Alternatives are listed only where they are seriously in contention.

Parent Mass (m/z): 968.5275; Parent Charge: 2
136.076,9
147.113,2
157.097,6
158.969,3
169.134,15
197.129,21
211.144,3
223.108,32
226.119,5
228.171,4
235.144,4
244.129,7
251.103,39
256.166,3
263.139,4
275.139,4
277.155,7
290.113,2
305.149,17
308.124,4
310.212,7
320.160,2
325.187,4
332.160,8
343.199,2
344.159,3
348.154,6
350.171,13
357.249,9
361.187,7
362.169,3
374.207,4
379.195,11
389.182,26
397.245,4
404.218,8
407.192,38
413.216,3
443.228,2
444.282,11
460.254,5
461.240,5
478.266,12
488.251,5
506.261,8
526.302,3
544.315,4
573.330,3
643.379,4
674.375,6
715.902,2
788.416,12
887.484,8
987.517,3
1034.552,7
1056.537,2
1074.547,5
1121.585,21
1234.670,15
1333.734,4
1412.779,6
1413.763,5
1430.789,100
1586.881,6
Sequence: SYVGVPVISFVNTESPLK
Estimated probability: 0.99
PTMs: none; Chemical formula: C90H142N20O27; Mass error: +2.6 ppm; Intensity explained: 82%; From protein: Small ribosomal subunit protein uS2 (rps-0, P46769); Protein positions: 138-155; Neutral mass: 1935.040 Da
Peak annotations: [(136.076, "immonium Y"), (147.113, "y1"), (157.097, "int. VG"), (169.134, "int. VP-CO"), (197.129, "int. VP"), (211.144, "int. PL"), (223.108, "a2"), (235.144, "int. YV-CO"), (251.103, "b2"), (256.166, "int. VGV"), (263.139, "int. YV"), (310.212, "int. PVI"), (320.160, "int. YVG"), (332.160, "b3-H2O"), (350.171, "b3"), (357.249, "y3"), (361.187, "int. FVN"), (379.195, "a4"), (389.182, "b4-H2O"), (397.245, "int. PVIS"), (407.192, "b4"), (444.282, "y4"), (478.266, "a5"), (488.251, "b5-H2O"), (506.261, "b5"), (544.315, "int. PVISF"), (573.330, "y5"), (643.379, "int. PVISFV"), (674.375, "y6"), (715.902, "y13²⁺"), (788.416, "y7"), (887.484, "y8"), (1034.552, "y9"), (1121.585, "y10"), (1234.670, "y11"), (1333.734, "y12"), (1412.779, "y13-H2O"), (1413.763, "y13-NH3"), (1430.789, "y13"), (1586.881, "y15")]

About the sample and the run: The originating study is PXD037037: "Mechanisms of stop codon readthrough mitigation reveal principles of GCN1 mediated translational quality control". Species listed for the study: Caenorhabditis elegans and Homo sapiens. Enzyme: trypsin. Acquired on Q Exactive HF with HCD.